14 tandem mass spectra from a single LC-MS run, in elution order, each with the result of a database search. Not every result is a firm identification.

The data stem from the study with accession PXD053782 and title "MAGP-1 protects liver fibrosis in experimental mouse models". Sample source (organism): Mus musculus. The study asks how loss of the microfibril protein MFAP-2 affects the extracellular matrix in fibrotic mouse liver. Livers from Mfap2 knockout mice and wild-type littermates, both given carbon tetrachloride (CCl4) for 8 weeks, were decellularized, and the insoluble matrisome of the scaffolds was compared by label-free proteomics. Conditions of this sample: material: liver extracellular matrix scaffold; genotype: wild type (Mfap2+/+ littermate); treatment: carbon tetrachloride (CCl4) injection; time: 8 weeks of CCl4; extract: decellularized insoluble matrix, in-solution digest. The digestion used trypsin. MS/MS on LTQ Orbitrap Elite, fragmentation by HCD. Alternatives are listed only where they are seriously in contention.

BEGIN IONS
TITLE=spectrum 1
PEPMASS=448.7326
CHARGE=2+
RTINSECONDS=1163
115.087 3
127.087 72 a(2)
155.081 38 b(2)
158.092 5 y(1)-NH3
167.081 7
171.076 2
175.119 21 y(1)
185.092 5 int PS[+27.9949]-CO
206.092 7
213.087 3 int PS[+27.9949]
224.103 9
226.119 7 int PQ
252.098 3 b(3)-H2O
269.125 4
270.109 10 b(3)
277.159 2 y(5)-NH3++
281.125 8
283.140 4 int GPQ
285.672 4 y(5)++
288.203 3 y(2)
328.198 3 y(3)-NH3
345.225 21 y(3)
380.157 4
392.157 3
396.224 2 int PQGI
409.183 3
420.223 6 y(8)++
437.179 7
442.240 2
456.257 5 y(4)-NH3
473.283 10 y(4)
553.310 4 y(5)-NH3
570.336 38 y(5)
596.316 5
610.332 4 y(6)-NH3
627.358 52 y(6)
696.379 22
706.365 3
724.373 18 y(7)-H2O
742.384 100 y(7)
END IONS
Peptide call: GPS[+27.9949]GPQGIR
Confidence in the match: 0.90
Alternative assignments: none found
Backbone bonds with an ion: 8 of 8 | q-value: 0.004 | Order taken from the database: none

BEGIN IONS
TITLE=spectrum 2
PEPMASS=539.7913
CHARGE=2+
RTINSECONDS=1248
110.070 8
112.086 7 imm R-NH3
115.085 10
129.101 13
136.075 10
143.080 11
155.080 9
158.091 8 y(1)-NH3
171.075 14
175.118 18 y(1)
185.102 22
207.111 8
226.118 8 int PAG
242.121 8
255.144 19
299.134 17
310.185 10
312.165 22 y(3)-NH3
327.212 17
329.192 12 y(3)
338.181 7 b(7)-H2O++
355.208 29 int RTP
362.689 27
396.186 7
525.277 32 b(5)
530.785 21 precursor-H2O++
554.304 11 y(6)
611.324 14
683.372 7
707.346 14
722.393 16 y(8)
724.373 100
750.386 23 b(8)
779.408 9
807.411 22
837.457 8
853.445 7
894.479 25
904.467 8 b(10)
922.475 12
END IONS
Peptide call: [+27.9949]-ARTPAPAGPGR
Confidence in the match: 0.30
Alternative assignments: ART[+27.9949]PAPAGPGR - 0.05
These differ only in where the modification sits.

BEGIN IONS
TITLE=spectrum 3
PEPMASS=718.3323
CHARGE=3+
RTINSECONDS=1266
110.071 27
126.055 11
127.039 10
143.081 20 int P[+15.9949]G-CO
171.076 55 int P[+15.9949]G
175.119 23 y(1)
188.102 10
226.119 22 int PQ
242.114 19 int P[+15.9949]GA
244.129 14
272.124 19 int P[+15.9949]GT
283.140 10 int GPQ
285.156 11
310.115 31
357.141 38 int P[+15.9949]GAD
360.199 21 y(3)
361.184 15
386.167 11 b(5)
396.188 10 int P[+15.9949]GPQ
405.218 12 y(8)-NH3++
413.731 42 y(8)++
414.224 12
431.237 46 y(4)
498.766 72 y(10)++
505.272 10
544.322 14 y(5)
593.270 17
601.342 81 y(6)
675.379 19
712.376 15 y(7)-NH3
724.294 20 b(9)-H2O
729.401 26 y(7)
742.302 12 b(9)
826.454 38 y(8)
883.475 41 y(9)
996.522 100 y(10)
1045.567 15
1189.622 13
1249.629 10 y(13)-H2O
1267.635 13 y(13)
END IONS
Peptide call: GSP[+15.9949]GADGP[+15.9949]AGSP[+15.9949]GTP[+15.9949]GPQGIAGQR
Confidence in the match: 0.65
Alternative assignments: none found

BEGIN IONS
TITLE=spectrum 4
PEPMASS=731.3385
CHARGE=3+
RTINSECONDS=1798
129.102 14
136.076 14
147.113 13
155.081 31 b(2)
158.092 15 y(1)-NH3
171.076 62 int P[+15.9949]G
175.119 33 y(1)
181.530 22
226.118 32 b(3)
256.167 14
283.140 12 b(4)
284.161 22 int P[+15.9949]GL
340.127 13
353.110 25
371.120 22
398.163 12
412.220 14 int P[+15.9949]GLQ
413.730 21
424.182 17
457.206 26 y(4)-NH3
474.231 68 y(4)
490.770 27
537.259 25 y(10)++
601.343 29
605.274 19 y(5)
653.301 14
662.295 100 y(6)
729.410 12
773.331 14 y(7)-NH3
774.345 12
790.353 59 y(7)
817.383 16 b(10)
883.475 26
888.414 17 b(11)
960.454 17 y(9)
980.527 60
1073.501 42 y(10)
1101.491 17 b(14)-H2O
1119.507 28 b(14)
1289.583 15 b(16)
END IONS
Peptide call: GPAGPP[+15.9949]GPP[+15.9949]GASGSP[+15.9949]GLQGMP[+15.9949]GER
Confidence in the match: 0.60
Alternative assignments: none found

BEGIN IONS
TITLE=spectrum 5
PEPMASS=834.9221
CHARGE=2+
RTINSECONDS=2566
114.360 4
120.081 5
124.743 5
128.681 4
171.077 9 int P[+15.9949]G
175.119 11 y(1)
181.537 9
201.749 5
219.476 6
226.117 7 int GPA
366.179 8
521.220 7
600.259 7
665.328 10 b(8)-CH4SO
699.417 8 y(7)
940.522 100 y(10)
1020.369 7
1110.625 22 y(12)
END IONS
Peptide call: GEM[+15.9949]GPAGIP[+15.9949]GAP[+15.9949]GLIGAR
Confidence in the match: 0.20
Alternative assignments: GEMGP[+15.9949]AGIP[+15.9949]GAP[+15.9949]GLIGAR - 0.15
These differ only in where the modification sits.

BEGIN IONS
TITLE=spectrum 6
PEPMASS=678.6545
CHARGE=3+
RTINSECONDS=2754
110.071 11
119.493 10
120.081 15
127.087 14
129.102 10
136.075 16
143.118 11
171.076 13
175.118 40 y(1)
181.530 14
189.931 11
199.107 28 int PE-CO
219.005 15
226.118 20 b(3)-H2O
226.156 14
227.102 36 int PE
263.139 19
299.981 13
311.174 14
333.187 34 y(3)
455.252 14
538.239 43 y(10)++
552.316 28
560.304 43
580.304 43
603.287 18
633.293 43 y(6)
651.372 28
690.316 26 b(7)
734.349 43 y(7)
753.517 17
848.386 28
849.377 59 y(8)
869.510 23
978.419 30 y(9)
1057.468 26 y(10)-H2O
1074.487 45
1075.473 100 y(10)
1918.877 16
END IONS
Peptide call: VSGISMDVAVPEN[+0.9840]TGQDSAR
Confidence in the match: 0.90
Alternative assignments: none found
Backbone bonds with an ion: 8 of 19 | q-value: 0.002 | Order taken from the database: V1-D7, V8-V10, G15-D17, S18-A19

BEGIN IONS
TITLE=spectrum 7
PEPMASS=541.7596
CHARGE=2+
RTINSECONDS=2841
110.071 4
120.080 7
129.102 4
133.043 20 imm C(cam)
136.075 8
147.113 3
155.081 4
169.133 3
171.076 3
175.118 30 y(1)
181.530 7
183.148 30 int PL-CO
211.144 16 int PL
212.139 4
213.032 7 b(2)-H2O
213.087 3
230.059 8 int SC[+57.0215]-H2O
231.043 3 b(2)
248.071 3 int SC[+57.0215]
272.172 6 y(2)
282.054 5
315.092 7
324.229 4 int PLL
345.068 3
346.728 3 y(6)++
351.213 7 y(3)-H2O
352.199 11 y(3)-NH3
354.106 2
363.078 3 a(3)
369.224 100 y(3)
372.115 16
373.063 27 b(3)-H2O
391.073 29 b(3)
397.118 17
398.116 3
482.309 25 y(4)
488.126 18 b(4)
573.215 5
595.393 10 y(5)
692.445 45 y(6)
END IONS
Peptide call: C[+39.9949]SC[+57.0215]PLLPPR
Confidence in the match: 0.75
Alternative assignments: none found

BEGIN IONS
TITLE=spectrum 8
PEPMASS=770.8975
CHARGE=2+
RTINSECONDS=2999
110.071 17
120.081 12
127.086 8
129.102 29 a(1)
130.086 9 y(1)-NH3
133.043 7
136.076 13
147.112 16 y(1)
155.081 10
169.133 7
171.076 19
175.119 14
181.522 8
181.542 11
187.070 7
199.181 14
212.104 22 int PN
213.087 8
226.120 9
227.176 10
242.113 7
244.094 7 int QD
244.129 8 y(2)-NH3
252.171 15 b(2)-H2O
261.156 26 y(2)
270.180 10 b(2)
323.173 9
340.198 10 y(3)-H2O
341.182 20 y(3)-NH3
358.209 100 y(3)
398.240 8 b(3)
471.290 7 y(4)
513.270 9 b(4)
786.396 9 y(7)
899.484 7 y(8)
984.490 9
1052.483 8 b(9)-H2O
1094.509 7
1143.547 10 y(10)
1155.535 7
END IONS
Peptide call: [+27.9949]-KLQDEIDEALPNK
Confidence in the match: 0.80
Alternative assignments: none found

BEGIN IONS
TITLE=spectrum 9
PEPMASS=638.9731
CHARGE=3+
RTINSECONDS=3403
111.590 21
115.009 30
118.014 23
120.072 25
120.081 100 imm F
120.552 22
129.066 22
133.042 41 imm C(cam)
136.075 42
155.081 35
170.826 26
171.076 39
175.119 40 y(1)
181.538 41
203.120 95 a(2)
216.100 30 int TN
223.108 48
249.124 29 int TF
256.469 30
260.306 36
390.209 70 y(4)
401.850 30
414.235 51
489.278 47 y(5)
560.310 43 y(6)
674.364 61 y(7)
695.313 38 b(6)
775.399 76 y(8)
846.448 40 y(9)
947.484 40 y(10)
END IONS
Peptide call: MVN[+0.9840]TTFIC[+57.0215]TATNAVGTGR
Confidence in the match: 0.90
Alternative assignments: none found
Backbone bonds with an ion: 9 of 17 | Order taken from the database: M1-F6, I7-C8, G15-G17

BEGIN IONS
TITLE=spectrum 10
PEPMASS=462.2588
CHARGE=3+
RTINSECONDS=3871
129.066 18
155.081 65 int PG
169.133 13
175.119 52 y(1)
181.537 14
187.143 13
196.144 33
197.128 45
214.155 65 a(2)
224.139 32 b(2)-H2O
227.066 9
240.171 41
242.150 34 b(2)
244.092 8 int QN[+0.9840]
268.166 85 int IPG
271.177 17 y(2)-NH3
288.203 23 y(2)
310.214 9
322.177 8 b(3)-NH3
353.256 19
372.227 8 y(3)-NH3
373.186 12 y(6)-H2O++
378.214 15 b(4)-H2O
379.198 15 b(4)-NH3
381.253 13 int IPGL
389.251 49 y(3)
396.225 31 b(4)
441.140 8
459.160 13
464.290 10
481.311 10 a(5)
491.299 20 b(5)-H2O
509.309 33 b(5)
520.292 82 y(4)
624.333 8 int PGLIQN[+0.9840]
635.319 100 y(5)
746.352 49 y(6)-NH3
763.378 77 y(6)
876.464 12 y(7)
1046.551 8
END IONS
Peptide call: QIPGLIQN[+0.9840]MTIR
Confidence in the match: 0.99
Alternative assignments: none found
Backbone bonds with an ion: 9 of 11 | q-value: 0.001 | Order taken from the database: Q1-I2, P3-G4

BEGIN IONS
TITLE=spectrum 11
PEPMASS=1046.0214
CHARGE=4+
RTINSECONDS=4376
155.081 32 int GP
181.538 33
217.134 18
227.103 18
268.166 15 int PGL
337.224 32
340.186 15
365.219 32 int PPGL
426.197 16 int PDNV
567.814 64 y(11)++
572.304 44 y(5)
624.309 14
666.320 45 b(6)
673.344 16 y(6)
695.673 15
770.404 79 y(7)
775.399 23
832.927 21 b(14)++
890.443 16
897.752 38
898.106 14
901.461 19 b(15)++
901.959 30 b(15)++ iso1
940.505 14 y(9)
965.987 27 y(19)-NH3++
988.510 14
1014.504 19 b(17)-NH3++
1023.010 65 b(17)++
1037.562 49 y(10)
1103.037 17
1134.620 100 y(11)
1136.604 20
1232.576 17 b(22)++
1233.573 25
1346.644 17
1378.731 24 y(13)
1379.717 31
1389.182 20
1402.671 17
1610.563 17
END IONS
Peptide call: EAPRPDYLLRPC[+57.0215]PVHQN[+0.9840]GMSSGPQLPFPPGLPTPDNVK at M+1
Confidence in the match: 0.75
Alternative assignments: EAPRPDYLLRPC[+57.0215]PVHQ[+0.9840]NGMSSGPQLPFPPGLPTPDNVK at M+1 - 0.10

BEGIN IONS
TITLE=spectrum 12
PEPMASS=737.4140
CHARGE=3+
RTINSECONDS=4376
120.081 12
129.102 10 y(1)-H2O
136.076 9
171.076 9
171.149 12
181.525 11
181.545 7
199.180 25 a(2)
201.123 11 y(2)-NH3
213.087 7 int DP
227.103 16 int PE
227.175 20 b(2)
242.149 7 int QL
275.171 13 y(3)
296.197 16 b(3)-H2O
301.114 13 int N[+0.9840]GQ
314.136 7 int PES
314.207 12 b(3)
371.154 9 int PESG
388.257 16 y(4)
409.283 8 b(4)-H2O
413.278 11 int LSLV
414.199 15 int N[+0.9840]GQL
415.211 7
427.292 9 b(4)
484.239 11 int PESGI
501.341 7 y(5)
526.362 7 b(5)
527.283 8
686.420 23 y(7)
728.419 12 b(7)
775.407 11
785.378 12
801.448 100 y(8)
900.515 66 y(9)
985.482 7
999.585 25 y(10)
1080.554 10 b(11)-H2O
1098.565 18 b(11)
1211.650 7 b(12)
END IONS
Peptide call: ILSLVSDPESGIVVN[+0.9840]GQLIGAK
Confidence in the match: 0.99
Alternative assignments: none found
Backbone bonds with an ion: 13 of 21 | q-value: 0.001 | Order taken from the database: S6-D7, P8-G11, G16-Q17, G20-K22

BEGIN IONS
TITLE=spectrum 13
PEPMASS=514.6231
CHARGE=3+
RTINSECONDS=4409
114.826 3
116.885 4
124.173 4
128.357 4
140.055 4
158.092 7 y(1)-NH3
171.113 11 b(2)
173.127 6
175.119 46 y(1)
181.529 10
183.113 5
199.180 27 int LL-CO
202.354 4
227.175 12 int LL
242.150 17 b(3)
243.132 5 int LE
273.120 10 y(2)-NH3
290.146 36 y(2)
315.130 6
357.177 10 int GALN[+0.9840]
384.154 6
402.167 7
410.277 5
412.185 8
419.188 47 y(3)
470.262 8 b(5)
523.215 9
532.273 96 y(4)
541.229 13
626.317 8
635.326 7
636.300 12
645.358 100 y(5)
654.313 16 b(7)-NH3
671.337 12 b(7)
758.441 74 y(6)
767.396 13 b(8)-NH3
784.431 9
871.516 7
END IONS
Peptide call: LGALN[+0.9840]NSLLLLEDR
Confidence in the match: 0.95
Alternative assignments: none found
Backbone bonds with an ion: 10 of 13 | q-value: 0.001 | Order taken from the database: L1-G2, L4-N5, N6-S7

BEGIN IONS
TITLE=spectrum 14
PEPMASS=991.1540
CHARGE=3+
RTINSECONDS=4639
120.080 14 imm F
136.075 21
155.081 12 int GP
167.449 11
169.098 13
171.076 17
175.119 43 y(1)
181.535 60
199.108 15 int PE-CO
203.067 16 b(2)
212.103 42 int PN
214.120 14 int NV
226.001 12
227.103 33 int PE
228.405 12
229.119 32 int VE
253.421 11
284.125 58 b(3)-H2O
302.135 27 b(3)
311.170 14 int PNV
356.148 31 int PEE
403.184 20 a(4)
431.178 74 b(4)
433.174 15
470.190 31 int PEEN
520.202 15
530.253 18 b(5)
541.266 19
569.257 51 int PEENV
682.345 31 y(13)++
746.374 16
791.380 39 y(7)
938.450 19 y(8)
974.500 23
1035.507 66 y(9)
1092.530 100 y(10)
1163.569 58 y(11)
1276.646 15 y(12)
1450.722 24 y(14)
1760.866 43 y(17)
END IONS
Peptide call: DSVEVPEENVLPNVSSLAGPFGC[+57.0215]LNTAR
Confidence in the match: 0.99
Alternative assignments: none found
Backbone bonds with an ion: 14 of 27 | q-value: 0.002 | Order taken from the database: D1-S2, P6-L11, P12-V14, G22-A27